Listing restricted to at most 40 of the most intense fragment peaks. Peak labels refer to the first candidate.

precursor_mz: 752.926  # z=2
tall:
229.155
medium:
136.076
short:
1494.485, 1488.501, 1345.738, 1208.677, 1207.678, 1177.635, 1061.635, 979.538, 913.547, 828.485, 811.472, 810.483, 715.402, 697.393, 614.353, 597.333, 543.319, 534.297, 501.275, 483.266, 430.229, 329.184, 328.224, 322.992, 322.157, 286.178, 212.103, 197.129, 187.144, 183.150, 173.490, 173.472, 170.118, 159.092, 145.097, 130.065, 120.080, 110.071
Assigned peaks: 229.155 [y2 +PL], 328.224 [y3 +V], 329.184 [b3 +LTN], 543.319 [b4 +K(hib)], 614.353 [b5 +A], 715.402 [b6 +T], 828.485 [b7 +L], 1177.635 [b9 +WY], 197.129 [b2-H2O], 597.333 [b5-NH3], 697.393 [b6-H2O], 810.483 [b7-H2O], 187.144 [a2], 286.178 [internal K(hib)A], 430.229 [internal TNK(hib)], 136.076 [immonium Y], 159.092 [immonium W]
Plausible peptides:
1. LTNK(hib)ATLWYVPL: probable
Formula: C73H113N15O19; Explained intensity: 71%; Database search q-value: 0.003; Species: Mus musculus; Residues the ladder does not order: L1-N3, W8-Y9, P11-L12

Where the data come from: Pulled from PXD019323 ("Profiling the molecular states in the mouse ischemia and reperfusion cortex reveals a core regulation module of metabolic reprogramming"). Organism(s): Mus musculus. Enzyme used for proteolysis: trypsin. How were the spectra acquired? On Q Exactive Plus, using HCD.